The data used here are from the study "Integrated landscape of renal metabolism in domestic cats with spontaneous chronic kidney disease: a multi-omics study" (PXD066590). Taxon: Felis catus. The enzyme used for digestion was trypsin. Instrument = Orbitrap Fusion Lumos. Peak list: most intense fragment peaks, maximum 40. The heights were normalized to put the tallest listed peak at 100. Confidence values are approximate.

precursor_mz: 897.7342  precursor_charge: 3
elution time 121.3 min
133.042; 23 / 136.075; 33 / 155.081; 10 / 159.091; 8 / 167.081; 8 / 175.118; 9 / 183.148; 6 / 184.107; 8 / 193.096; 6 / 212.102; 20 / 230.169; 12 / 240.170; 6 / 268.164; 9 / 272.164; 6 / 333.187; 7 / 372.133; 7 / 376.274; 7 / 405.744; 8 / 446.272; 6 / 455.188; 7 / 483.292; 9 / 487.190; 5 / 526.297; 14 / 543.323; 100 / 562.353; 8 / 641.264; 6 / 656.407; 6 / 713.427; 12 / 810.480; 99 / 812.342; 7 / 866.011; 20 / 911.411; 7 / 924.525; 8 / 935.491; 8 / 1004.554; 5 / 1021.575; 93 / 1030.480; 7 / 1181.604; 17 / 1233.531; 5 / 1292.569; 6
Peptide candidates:
#1 WDGQTAIC(cam)DDGAGYC(cam)PNPGIPLGTR (prob. 0.90)
Matched intensity: 80%
Bond coverage: 11 of 24
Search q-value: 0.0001
Species: Felis catus
Order not shown by the fragments: W1-Q4, T5-Y14, G23-T24
Peak annotations: y5 (543.323), y8 (810.480), y10 (1021.575), imm Y (136.075), imm C(cam) (133.042), int. PN (212.102), y11 (1181.604), y5-NH3 (526.297), y7 (713.427), int. PG (155.081), y1 (175.118), int. PGI (268.164), imm W (159.091), int. PN-CO (184.107), y9 (924.525), y8(2+) (405.744), y3 (333.187), int. C(cam)PN (372.133), b6-H2O (641.264), y5(2+) (272.164), y6 (656.407), y4 (446.272), y10-NH3 (1004.554), b4 (487.190)